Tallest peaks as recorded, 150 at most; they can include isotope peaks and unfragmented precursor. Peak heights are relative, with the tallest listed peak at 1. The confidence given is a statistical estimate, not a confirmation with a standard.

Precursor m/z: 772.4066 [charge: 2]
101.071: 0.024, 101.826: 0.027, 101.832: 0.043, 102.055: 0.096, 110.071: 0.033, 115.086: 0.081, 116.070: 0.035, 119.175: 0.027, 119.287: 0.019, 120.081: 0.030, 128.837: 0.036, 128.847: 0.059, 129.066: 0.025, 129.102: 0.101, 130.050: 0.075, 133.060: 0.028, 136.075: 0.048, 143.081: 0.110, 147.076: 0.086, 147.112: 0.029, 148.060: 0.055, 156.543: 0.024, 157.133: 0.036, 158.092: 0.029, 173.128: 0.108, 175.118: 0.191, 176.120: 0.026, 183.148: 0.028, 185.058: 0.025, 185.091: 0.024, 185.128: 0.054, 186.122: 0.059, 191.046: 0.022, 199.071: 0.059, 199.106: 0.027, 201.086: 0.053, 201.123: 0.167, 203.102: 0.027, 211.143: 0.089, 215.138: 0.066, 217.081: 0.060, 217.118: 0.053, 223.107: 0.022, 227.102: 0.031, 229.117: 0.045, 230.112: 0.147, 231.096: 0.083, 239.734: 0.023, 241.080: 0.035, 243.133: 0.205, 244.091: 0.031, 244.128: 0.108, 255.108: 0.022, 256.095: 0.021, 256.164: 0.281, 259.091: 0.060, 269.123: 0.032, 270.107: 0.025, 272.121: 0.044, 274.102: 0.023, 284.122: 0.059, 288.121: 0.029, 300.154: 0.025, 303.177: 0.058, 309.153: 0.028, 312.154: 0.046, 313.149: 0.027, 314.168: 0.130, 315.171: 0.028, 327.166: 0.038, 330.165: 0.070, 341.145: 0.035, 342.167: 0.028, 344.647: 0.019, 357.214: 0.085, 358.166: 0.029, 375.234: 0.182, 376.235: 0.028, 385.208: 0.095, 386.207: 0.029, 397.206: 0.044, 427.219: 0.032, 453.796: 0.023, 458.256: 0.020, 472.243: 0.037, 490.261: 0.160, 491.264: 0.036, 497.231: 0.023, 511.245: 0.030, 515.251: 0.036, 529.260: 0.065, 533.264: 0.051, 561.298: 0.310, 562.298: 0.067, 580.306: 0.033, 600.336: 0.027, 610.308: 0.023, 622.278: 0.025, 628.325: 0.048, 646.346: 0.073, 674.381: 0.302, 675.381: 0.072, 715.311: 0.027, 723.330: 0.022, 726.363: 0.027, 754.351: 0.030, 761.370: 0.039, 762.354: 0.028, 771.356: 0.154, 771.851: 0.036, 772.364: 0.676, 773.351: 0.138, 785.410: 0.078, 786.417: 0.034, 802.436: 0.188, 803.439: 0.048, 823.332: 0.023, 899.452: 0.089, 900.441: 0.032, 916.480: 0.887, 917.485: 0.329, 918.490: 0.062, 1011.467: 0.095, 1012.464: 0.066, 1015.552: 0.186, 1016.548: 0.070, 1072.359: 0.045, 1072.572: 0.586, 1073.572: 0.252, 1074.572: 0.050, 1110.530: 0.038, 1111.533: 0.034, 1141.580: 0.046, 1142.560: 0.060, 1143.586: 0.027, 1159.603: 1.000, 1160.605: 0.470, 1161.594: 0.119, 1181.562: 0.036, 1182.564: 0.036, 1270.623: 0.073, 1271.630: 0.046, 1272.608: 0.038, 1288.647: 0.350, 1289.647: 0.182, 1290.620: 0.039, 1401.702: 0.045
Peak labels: 175.118 [y1 +R]; 375.234 [y3 +TV]; 490.261 [y4 +D]; 561.298 [y5 +A]; 674.381 [y6 +L]; 802.436 [y7 +Q]; 916.480 [y8 +N]; 1015.552 [y9 +V]; 1072.572 [y10 +G]; 1159.603 [y11 +S]; 580.306 [y11 2+]; 1288.647 [y12 +E]; 143.081 [b2 +AA]; 256.164 [b3 +L]; 385.208 [b4 +E]; 472.243 [b5 +S]; 529.260 [b6 +G]; 628.325 [b7 +V]; 1270.623 [b13]; 158.092 [y1-NH3]; 785.410 [y7-NH3]; 899.452 [y8-NH3]; 511.245 [b6-H2O]; 115.086 [a2]; 357.214 [a4]; 600.336 [a7]; 157.133 [int AL-CO]; 173.128 [int TV-CO]; 185.128 [int AL]; 199.071 [int ES-H2O]; 201.123 [int TV]; 215.138 [int LE-CO]; 217.081 [int ES]; 243.133 [int LE]; 244.128 [int SGV]; 256.095 [int ESG-H2O]; 274.102 [int ESG]; 300.154 [int LAD]; 312.154 [int LES-H2O]; 314.168 [int ALE]; 330.165 [int LES]; 101.071 [imm(Q)]; 102.055 [imm(E)]; 176.120 [y1 isotope]; 315.171 [int ALE isotope]; 376.235 [y3 isotope]; 491.264 [y4 isotope]; 562.298 [y5 isotope]; 675.381 [y6 isotope]; 786.417 [y7-NH3 isotope]; 803.439 [y7 isotope]; 917.485 [y8 isotope]; 918.490 [y8 2nd isotope]; 1016.548 [y9 isotope]; 1073.572 [y10 isotope]; 1074.572 [y10 2nd isotope]; 1160.605 [y11 isotope]; 1271.630 [b13 isotope]; 1289.647 [y12 isotope]
Potential peptides:
  AALESGVNQLADTVR [99%]
Calculated mass: 1542.8002 Da; Error: -1.0 ppm; Explained intensity: 66%; Source protein: Chaperonin GroEL (groL, A0ABX6JG27); Observed mass: 1542.799 Da; Order not shown by the fragments: none

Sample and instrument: The biological material was derived from Blautia producta ATCC 27340 = DSM 2950. Peptides were produced with trypsin as the protease. Tandem mass spectra were obtained by HCD.